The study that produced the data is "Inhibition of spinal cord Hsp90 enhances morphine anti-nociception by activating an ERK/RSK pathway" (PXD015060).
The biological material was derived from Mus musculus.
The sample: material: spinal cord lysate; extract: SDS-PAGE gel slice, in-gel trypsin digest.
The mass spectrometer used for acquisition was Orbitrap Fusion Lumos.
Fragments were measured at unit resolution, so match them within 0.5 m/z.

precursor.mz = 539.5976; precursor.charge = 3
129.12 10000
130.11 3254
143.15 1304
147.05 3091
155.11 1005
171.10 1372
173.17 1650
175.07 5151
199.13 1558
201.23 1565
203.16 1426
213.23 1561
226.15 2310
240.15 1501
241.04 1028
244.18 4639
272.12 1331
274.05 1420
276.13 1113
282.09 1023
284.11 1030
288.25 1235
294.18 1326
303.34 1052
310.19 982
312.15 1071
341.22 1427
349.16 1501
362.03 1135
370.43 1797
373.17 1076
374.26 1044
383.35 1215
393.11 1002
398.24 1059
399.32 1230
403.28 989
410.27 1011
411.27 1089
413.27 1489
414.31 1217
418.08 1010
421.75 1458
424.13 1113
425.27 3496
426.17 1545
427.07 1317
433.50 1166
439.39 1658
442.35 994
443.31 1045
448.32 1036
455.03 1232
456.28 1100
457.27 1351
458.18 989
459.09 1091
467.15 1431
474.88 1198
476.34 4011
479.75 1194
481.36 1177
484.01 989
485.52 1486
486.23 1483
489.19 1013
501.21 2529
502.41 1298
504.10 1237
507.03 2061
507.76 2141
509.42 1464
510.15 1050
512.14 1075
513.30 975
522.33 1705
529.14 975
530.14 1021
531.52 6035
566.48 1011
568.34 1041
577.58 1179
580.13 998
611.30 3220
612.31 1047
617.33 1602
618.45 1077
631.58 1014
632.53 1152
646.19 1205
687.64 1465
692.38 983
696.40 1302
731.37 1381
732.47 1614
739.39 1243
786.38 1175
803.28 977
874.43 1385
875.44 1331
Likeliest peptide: KQS[+79.9663]LEPDKADHIR [near certain]
Mods: phosphorylation on S3 | Chemical formula: C65H110N21O25P | Calculated mass: 1615.7719 Da | Error: -0.6 ppm | Share of listed intensity explained: 20% | Measured neutral mass: 1615.771 Da | Residues whose order the peaks leave open: K1-Q2, L4-E5, P6-D7, A9-D10
Annotation: b(2)++ at 129.12 | y(1) at 175.07 | y(8)++ at 476.34 | y(3) at 425.27 | y(5) at 611.30 | y(6)++ at 370.43 | y(6) at 739.39 | y(2) at 288.25 | b(3) at 424.13 | y(5) isotope at 612.31